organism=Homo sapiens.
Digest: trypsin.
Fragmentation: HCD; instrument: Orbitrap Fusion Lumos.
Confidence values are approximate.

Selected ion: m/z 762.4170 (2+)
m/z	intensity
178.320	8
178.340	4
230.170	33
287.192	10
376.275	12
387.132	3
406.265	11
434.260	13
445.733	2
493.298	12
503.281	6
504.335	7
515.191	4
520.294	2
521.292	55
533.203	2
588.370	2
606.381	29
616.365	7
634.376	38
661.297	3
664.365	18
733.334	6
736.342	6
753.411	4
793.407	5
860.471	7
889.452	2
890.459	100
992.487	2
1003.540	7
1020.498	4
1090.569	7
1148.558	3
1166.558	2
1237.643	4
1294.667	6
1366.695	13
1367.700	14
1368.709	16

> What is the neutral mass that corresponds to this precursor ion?
That works out to 1522.819 Da: (m/z − 1.00728) × 2.

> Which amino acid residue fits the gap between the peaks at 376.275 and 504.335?
Measured gap 128.060 versus residue mass 128.059: a match to glutamine (Q).

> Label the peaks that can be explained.
376.275  y1 +K(+229.16)
504.335  y2 +Q
664.365  y3 +C(+57.02)
793.407  y4 +E
890.459  y5 +P
445.733  y5(2+)
1003.540  y6 +I
1090.569  y7 +S
1237.643  y8 +F
287.192  b1 +(+229.16)-G
434.260  b2 +F
521.292  b3 +S
634.376  b4 +I
860.471  b6 +PE
1020.498  b7 +C(+57.02)
1148.558  b8 +Q
503.281  b3-18
616.365  b4-18
406.265  a2
493.298  a3
606.381  a4
753.411  parent-18(2+)
387.132  int(PEC(+57.02))
515.191  int(PEC(+57.02)Q)
230.170  intact tag

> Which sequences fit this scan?
* (+229.16)-GFSIPEC(+57.02)QK(+229.16)	0.99